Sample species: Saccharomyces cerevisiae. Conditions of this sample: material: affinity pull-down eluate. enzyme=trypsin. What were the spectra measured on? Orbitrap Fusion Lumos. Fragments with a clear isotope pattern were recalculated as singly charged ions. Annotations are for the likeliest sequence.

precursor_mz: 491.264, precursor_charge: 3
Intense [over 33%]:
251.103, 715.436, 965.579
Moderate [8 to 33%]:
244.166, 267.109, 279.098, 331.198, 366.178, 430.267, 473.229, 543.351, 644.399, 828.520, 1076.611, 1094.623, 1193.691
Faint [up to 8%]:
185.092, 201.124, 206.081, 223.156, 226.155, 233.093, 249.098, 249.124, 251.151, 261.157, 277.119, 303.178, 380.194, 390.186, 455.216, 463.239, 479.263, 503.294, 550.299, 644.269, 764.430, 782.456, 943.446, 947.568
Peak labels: 244.166 y2 +PK | 331.198 y3 +S | 430.267 y4 +V | 543.351 y5 +L | 644.399 y6 +T | 715.436 y7 +A | 828.520 y8 +I | 965.579 y9 +H | 1094.623 y10 +E | 1193.691 y11 +V | 279.098 b2 +DY | 644.269 b5 +VEH | 226.155 y2-H2O | 947.568 y9-H2O | 1076.611 y10-H2O | 251.103 a2 | 185.092 int. SP | 223.156 int. HI-CO | 249.098 int. EH-H2O | 251.151 int. HI | 267.109 int. EH | 366.178 int. VEH | 380.194 int. EHI | 479.263 int. VEHI
Putative IDs:
1. DYVEHIATLVSPK (99%)
Elemental formula: C67H106N16O21; Calculated mass: 1470.7718 Da; Explained intensity: 83%; Cleavages seen: 10 of 12; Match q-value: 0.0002; Species: Saccharomyces cerevisiae; Neutral mass: 1470.770 Da; Order not shown by the fragments: D1-Y2, P12-K13